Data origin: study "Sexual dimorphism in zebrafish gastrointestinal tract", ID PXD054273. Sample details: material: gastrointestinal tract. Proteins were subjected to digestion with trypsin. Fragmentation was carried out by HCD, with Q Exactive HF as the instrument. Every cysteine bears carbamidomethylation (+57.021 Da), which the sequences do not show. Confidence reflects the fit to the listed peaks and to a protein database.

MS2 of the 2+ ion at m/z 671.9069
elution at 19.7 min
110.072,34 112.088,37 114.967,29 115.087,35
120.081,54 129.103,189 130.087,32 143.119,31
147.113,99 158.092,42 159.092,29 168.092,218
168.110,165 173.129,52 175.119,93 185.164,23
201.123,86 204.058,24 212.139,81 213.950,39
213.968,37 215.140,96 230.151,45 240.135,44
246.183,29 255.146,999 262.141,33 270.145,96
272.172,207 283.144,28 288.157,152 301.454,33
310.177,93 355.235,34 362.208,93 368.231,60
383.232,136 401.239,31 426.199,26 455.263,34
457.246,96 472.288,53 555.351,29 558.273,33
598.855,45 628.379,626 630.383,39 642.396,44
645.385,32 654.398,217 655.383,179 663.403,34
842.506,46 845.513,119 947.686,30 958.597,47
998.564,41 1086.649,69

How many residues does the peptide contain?
Residue count: 12.

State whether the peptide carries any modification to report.
The answer is no.

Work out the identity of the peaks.
mz,ion
147.11,y1 +K
246.18,y2 +V
645.39,y6
845.51,y8 +SL
958.60,y9 +I
1086.65,y10 +Q
998.56,b9
598.86,b11(2+) +VV
129.10,y1-18
130.09,y1-17
628.38,y6-17
240.14,b2-17
663.40,precursor-17(2+)

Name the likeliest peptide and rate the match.
KQQISLATQVVK (99%)